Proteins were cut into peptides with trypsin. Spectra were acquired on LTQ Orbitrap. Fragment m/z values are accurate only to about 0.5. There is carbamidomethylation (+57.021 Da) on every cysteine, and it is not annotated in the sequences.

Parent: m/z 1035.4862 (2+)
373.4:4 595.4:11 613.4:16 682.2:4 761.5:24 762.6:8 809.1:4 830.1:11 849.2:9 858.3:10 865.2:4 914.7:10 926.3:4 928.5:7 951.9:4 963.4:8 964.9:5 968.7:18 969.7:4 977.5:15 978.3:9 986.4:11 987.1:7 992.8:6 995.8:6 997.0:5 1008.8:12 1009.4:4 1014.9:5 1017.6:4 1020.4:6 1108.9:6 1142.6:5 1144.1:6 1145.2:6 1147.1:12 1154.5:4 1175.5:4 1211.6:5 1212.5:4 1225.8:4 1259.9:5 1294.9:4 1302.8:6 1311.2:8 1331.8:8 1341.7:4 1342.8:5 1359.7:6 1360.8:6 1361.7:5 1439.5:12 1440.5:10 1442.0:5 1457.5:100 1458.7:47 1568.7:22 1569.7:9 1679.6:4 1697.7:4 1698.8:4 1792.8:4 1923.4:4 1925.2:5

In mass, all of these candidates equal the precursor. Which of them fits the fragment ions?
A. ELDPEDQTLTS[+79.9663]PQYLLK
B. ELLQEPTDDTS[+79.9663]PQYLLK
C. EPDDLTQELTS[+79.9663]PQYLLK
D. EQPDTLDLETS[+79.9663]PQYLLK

ELLQEPTDDTS[+79.9663]PQYLLK, option B.

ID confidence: very high, 99%
Fragment ions: 373.4 -> y3; 761.5 -> y6; 928.5 -> y7; 1457.5 -> y12; 858.3 -> y14 2+; 914.7 -> y15 2+; 613.4 -> b5; 926.3 -> b8; 1142.6 -> b10; 1697.7 -> b14; 1359.7 -> y12-H3PO4; 1568.7 -> y13-H2O; 809.1 -> y14-H3PO4 2+; 849.2 -> y14-H2O 2+; 595.4 -> b5-H2O; 1211.6 -> b11-H3PO4; 1679.6 -> b14-H2O; 1792.8 -> b15-H2O; 986.4 -> prec-H3PO4 2+; 762.6 -> y6 M+1; 1212.5 -> b11-H3PO4 M+1; 1458.7 -> y12 M+1; 1569.7 -> y13-H2O M+1; 1698.8 -> b14 M+1